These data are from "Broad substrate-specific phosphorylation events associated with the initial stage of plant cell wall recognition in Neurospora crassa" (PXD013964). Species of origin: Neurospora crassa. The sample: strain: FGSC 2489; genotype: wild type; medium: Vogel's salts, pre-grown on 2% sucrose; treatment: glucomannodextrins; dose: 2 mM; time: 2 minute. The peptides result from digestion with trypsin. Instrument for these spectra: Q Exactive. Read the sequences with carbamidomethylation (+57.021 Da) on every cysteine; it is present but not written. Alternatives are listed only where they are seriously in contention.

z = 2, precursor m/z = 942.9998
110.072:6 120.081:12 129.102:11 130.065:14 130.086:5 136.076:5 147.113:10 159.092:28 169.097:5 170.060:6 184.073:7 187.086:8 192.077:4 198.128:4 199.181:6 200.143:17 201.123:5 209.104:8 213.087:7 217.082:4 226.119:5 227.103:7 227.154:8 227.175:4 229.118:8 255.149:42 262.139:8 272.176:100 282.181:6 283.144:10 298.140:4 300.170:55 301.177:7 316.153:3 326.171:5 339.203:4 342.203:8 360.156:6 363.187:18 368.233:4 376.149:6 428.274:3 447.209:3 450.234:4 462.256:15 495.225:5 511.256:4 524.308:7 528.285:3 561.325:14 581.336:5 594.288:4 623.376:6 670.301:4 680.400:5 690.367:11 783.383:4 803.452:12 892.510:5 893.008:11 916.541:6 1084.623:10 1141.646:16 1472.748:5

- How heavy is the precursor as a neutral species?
  1883.985 Da, calculated as (m/z − 1.00728) × 2.

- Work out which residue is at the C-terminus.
  That is lysine (K).

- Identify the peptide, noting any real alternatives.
  1. WLIDSEGPALLEVVTDK (prob. 99%)

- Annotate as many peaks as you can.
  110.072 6 unassigned
120.081 12 unassigned
129.102 11 y1-H2O
130.065 14 unassigned
130.086 5 y1-NH3
136.076 5 unassigned
147.113 10 y1
159.092 28 imm(W)
169.097 5 internal PA
170.060 6 unassigned
184.073 7 unassigned
187.086 8 unassigned
192.077 4 unassigned
198.128 4 unassigned
199.181 6 internal LI-CO
200.143 17 unassigned
201.123 5 internal VT
209.104 8 unassigned
213.087 7 unassigned
217.082 4 internal SE
226.119 5 internal GPA
227.103 7 unassigned
227.154 8 unassigned
227.175 4 internal LI
229.118 8 internal ID
255.149 42 unassigned
262.139 8 y2
272.176 100 a2
282.181 6 internal PAL
283.144 10 unassigned
298.140 4 internal IDS-H2O
300.170 55 b2
301.177 7 unassigned
316.153 3 internal IDS
326.171 5 unassigned
339.203 4 internal GPAL
342.203 8 internal LID
360.156 6 unassigned
363.187 18 y3
368.233 4 unassigned
376.149 6 unassigned
428.274 3 unassigned
447.209 3 unassigned
450.234 4 unassigned
462.256 15 y4
495.225 5 unassigned
511.256 4 unassigned
524.308 7 internal PALLE
528.285 3 b4
561.325 14 y5
581.336 5 unassigned
594.288 4 unassigned
623.376 6 internal PALLEV
670.301 4 unassigned
680.400 5 unassigned
690.367 11 y6
783.383 4 unassigned
803.452 12 y7
892.510 5 unassigned
893.008 11 unassigned
916.541 6 y8
1084.623 10 y10
1141.646 16 y11
1472.748 5 y14

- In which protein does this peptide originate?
  Acetolactate synthase (NCU07982, V5INN6), residues 631 to 647.

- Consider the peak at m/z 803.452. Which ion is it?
  Peak m/z 803.452 -> y7: the last 7 residues (LEVVTDK), charge 1+.

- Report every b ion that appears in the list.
  b2 and b4.

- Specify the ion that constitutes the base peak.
  At m/z 272.176: a2, corresponding to the first 2 residues (WL), charge 1+, minus CO.